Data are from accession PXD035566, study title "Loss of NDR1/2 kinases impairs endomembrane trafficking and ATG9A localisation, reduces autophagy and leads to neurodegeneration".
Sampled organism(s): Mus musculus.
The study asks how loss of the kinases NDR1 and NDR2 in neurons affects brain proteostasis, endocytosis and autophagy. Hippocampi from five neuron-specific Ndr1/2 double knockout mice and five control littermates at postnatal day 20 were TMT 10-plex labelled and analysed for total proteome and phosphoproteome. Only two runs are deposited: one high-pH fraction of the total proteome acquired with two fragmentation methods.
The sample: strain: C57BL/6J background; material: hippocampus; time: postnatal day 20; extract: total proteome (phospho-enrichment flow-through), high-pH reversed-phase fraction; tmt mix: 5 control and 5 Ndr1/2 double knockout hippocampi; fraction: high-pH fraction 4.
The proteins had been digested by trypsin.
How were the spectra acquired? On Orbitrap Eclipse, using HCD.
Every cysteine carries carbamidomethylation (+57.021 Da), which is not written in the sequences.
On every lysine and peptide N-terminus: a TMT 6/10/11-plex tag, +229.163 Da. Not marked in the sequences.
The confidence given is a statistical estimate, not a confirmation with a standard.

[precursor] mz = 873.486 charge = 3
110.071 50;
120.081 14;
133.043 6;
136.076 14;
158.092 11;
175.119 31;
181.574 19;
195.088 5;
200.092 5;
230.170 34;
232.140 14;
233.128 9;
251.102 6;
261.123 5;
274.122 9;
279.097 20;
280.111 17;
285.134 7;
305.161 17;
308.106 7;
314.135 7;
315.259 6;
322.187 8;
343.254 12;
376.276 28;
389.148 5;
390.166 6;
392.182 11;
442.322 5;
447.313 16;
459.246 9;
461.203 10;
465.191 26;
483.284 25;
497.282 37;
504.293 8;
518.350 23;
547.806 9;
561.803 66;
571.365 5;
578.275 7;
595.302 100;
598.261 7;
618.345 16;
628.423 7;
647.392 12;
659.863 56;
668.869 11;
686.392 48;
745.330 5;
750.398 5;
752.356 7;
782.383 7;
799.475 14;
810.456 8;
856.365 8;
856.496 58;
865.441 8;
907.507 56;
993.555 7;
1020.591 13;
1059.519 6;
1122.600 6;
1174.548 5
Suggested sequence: LVEDIGHELTYVLPYEAAK (0.99)
Modifications: only the fixed ones | Elemental formula: C116[13C]8H194N24[15N]2O35 | Monoisotopic mass: 2617.4409 Da | Matched intensity: 58% | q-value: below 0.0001 | Species: Mus musculus | Measured neutral mass: 2617.436 Da
Fragment matches:
376.28 y(1)
447.31 y(2)
518.35 y(3)
647.39 y(4)
810.46 y(5)
907.51 y(6)
1020.59 y(7)
343.25 b(1)
442.32 b(2)
571.37 b(3)
686.39 b(4)
799.48 b(5)
856.50 b(6)
993.56 b(7)
497.28 b(7) 2+
1122.60 b(8)
561.80 b(8) 2+
618.35 b(9) 2+
668.87 b(10) 2+
750.40 b(11) 2+
659.86 b(10)-H2O 2+
315.26 a(1)
195.09 internal-GH
233.13 internal-PY-CO
261.12 internal-PY
390.17 internal-PYE
461.20 internal-PYEA
110.07 imm. H
136.08 imm. Y
230.17 intact tag